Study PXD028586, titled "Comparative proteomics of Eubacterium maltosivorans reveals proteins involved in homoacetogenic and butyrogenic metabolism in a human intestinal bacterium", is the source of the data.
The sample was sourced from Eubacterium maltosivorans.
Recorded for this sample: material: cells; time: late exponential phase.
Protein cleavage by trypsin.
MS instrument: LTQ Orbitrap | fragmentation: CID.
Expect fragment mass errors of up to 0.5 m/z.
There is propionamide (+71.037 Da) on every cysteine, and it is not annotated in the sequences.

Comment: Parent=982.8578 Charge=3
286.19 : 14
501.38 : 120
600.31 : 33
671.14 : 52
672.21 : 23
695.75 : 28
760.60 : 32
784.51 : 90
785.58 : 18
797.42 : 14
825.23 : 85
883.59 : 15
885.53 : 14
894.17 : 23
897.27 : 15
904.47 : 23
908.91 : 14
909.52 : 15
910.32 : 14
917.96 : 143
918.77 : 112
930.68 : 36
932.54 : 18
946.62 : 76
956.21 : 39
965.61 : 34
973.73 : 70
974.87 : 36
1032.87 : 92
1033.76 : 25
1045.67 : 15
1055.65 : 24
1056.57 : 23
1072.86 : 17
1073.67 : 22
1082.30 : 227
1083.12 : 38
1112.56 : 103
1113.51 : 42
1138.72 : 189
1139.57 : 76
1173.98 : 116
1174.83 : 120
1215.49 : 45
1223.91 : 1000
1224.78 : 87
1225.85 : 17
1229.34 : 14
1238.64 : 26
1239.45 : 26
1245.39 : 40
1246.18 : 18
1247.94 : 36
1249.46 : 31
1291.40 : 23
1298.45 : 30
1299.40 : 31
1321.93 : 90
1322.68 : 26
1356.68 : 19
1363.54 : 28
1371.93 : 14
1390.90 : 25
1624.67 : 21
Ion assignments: 501.38 y5; 600.31 y6 +V; 784.51 y8 +IA; 1055.65 y11 +GDV; 1112.56 y12 +G; 965.61 b8; 1390.90 b12; 760.60 b13++ +E; 825.23 b14++ +E; 917.96 b15++ +W; 946.62 b16++ +G; 1032.87 b18++ +GD; 1082.30 b19++ +V; 1138.72 b20++ +I; 1173.98 b21++ +A; 1223.91 b22++ +V; 1321.93 b24++ +PV; 785.58 y8 13C; 1113.51 y12 13C
Top candidate: VKQELTEHNLVVEEWGGDVIAVPVSAK
ID confidence: 99%
Mods: none | Formula: C132H212N34O42 | Precursor error: +0.6 ppm | Matched intensity: 64% | Backbone bonds with an ion: 12 of 26 | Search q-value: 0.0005 | Source protein: Translation initiation factor IF-2 (infB, A0A2A5TGH2) | Residues: 428-454 | Precursor neutral mass: 2945.552 Da